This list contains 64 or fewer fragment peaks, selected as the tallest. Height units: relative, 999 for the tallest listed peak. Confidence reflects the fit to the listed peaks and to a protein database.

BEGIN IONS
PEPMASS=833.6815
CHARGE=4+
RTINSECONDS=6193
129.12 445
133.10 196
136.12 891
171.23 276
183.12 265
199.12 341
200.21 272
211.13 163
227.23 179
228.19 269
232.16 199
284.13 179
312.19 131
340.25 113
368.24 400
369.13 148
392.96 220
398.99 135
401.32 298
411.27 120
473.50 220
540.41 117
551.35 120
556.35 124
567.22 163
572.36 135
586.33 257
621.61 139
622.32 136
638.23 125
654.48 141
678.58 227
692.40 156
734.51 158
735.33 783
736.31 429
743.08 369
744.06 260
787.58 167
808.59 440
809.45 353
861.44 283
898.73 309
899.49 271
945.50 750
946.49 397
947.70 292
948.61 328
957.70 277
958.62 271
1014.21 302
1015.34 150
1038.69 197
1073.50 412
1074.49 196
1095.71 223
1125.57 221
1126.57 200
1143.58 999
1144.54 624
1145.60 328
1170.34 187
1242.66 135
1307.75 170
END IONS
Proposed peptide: KFMFHGLPGLNIEMPTVLYPTPLPQYDGR, 0.90
Elemental formula: C156H235N37O40S2 | Calculated mass: 3330.6933 Da | Share of listed intensity explained: 45% | Cleavages seen: 9 of 28 | Protein: HEAT repeat-containing protein 6 (HEATR6, Q6AI08) | Position in protein: 268-296 | Protein's organism: Homo sapiens | Precursor neutral mass: 3330.697 Da
Identified fragments: 136.12 (immonium Y) | 232.16 (y2) | 368.24 (y6^2) | 473.50 (y8^2) | 572.36 (y10^2) | 638.23 (y5) | 678.58 (b12^2) | 735.33 (y6) | 736.31 (y6 M+1) | 743.08 (b13^2) | 808.59 (b14^2) | 861.44 (b7) | 898.73 (b16-H2O^2 or b24^3) | 945.50 (y8) | 946.49 (y8 M+1) | 1125.57 (y10-H2O) | 1143.58 (y10) | 1144.54 (y10 M+1) | 1242.66 (b11 or b22^2)

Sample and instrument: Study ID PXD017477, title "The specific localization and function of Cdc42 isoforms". This one is from Homo sapiens. Sample details: strain: HEK; material: cell lysate; extract: GFP-Trap immunoprecipitation, on-bead trypsin/LysC digest; time: 2 days after transfection. Enzyme: trypsin. The spectra come from Orbitrap Fusion, and fragmentation was by HCD. Fragment masses are of low resolution, good to about 0.5 m/z.